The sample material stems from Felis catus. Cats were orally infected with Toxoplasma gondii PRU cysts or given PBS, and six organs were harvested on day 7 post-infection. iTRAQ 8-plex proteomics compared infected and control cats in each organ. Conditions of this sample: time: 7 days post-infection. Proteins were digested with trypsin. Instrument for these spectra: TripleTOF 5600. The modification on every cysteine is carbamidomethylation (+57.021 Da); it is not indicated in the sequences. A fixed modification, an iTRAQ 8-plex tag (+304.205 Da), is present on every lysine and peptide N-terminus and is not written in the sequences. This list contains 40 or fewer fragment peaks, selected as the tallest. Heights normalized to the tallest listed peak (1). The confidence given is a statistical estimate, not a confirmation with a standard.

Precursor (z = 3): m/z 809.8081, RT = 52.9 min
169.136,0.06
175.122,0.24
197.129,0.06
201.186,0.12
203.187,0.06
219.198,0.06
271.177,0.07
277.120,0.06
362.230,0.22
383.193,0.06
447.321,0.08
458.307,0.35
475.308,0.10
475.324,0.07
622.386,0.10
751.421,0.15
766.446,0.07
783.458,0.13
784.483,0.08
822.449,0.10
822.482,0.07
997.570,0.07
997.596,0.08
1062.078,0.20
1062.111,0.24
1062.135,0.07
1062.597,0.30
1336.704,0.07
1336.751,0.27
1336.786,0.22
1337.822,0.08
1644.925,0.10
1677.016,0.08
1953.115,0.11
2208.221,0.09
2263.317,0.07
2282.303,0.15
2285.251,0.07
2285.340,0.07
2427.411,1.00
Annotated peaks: 175.122 -> y1 +R, 458.307 -> y4 +GLI, 783.458 -> y7 +PVE, 997.596 -> y9 +TL, 1336.786 -> y12 +PLE, 1677.016 -> y15 +ALR, 1953.115 -> y17 +FE, 362.230 -> b1 +G, 475.324 -> b2 +I, 622.386 -> b3 +F, 751.421 -> b4 +E, 822.482 -> b5 +A, 766.446 -> b11++, 271.177 -> y2-NH3, 1062.111 -> b17-NH3++, 447.321 -> a2, 197.129 -> int PV, 277.120 -> int FE, 383.193 -> int PVEG
Call: GIFEALRPLETLPVEGLIR, 99%
Mods: only the fixed ones | Formula: C105[13C]7H187N28[15N]O30 | Calculated monoisotopic mass: 2426.4204 Da | Error: -7.4 ppm | Matched intensity: 43% | Bonds covered: 11 of 18 | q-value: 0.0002 | Protein: AAA+ ATPase domain-containing protein (DYNC1H1, A0ABI7XU61) | Residues whose order the peaks leave open: L6-R7, P8-E10, P13-E15, G16-I18